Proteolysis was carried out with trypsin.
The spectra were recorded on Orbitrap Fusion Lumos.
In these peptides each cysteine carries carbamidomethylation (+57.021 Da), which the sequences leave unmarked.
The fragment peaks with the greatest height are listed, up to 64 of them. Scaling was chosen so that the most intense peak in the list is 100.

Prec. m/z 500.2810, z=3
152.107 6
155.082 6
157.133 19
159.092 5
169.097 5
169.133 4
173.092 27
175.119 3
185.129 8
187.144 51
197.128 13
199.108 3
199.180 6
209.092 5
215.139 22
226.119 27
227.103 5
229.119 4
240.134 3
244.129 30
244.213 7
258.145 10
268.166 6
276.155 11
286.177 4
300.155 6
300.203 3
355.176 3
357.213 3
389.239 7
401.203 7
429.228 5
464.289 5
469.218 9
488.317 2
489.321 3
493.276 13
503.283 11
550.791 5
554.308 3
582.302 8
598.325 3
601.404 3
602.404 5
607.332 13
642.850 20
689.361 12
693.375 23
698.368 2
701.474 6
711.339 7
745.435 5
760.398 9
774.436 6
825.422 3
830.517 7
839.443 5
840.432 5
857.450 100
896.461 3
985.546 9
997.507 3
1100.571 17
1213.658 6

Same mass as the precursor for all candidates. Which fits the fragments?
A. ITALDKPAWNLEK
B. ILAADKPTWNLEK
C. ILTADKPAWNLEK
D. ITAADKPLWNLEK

Choose A, ITALDKPAWNLEK. Series b and y, matched ions: 17 for A, 5 for B, 12 for C and 11 for D.

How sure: 99%
Fragment annotation: 155.082 -> int TA-H2O, 157.133 -> int AL-CO, 159.092 -> imm(W), 169.097 -> int PA, 173.092 -> int TA, 185.129 -> int AL, 187.144 -> a2, 197.128 -> b2-H2O, 215.139 -> b2, 229.119 -> int LD, 244.129 -> int DK, 258.145 -> y2-H2O, 268.166 -> b3-H2O, 276.155 -> y2, 286.177 -> b3, 300.155 -> int ALD, 355.176 -> int PAW, 357.213 -> int LDK, 389.239 -> y3, 401.203 -> int TALD, 429.228 -> y7²⁺, 469.218 -> int PAWN, 493.276 -> y8²⁺, 503.283 -> y4, 550.791 -> y9²⁺, 582.302 -> int PAWNL, 598.325 -> y10-H2O²⁺, 607.332 -> y10²⁺, 642.850 -> y11²⁺, 689.361 -> y5, 693.375 -> y12²⁺, 760.398 -> y6, 839.443 -> y7-H2O, 840.432 -> y7-NH3, 857.450 -> y7, 985.546 -> y8, 1100.571 -> y9, 1213.658 -> y10